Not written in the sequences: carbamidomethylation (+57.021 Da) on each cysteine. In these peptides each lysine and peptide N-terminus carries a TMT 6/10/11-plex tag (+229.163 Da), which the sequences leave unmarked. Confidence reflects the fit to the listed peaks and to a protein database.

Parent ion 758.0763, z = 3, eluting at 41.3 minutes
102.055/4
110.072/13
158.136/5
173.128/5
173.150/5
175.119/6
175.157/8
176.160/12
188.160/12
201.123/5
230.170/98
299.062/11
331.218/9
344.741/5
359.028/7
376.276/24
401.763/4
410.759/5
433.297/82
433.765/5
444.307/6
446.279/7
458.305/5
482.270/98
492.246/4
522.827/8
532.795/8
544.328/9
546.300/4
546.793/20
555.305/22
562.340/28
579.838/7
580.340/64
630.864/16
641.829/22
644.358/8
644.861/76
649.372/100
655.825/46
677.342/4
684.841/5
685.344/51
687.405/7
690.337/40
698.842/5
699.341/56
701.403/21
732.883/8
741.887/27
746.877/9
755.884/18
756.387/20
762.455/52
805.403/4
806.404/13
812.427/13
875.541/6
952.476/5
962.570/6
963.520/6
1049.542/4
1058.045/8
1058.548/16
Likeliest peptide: TKCDEW[Dioxidation]SIISEGK (0.90)
PTMs: dioxidation on W6 | Error: +2.0 ppm | Cleavages seen: 11 of 12 | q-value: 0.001 | Precursor neutral mass: 2271.207 Da | Stretches of unproven order: C3-D4
Peak assignments: y4 649.372; cleaved tag 230.170; b4++ 482.270; y2 433.297; b7++ 699.341; y5 762.455; b6++ 655.825; b7-H2O++ 690.337; y3 562.340; y1 376.276; b8++ M+1 756.387; b5++ 546.793; b8++ 755.884; b9++ 812.427; b1 331.218; y3-H2O 544.328; b8-H2O++ 746.877; y6 875.541; y7 962.570; int. SI 201.123; int. SI-CO 173.128; b2++ 344.741; imm. E 102.055

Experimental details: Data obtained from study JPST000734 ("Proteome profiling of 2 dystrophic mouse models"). Sample species: Mus musculus. Sample details: strain: C57BL/6 background; material: tibialis anterior muscle; health: mixed: healthy and Duchenne muscular dystrophy models; multiplexed genotypes: wild type, mdx, mdx52 (3 mice each); fraction: IEF fraction 66. Protease used: trypsin. Fragment spectra were generated by HCD and measured on Q Exactive.